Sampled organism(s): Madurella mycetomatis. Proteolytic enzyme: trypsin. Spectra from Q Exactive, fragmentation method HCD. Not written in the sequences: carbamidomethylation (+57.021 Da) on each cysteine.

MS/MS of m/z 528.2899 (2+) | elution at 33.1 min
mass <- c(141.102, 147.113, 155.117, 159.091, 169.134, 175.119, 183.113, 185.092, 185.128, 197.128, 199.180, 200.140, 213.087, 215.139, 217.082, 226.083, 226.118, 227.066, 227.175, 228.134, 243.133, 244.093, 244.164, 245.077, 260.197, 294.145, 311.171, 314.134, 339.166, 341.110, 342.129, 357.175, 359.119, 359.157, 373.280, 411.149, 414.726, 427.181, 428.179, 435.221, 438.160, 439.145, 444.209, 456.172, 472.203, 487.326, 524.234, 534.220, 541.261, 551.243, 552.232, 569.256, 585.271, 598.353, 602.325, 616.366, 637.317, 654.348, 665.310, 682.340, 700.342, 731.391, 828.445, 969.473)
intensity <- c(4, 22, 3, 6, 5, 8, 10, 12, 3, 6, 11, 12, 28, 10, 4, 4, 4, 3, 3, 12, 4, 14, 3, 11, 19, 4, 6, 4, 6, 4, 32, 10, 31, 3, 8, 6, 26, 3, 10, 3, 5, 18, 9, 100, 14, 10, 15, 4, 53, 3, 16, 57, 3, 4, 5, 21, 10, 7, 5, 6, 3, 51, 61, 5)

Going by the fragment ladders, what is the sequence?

A precursor at m/z 528.2899 with charge 2+ means a neutral mass of 1054.565 Da.

y series, reading in from the C-terminus, initial value water plus a proton (19.018):
y1 147.113: +128.095 = K
y2 260.197: +113.084 = L/I
y3 373.280: +113.083 = L/I
y4 487.326: +114.046 = N
y5 616.366: +129.040 = E
y6 731.391: +115.025 = D
y7 828.445: +97.054 = P
How far from the last y ion to MH+? 227.13 = a gap, perhaps A + R, or L/I + N, or Q + V

b ladder as read from the N-terminus, with a proton (1.007) as the base:
b? 228.134: +227.127 = a gap, perhaps A + R, or L/I + N, or Q + V
b? 569.256: +341.122 = unidentified residues

Together the steps give <gap 227.127>PDENLLK, with each open stretch written as its mass. I and L are not distinguished.

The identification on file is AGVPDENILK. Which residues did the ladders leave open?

AGV weighs 227.127, for the gap of 227.127.
Whole peptide: calculated 1054.566 Da, measured 1054.565.

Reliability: high
Peak identities:
* 147.113 = y1
* 260.197 = y2
* 373.280 = y3
* 487.326 = y4
* 616.366 = y5
* 731.391 = y6
* 828.445 = y7
* 414.726 = y7²⁺
* 228.134 = b3
* 569.256 = b6
* 598.353 = y5-H2O
* 551.243 = b6-H2O
* 200.140 = a3
* 541.261 = a6
* 339.166 = int(ENI-H2O)
* 341.110 = int(DEN-H2O)
* 342.129 = int(PDE)
* 357.175 = int(ENI)
* 359.119 = int(DEN)
* 456.172 = int(PDEN)
* 472.203 = int(DENI)
* 682.340 = int(PDENIL)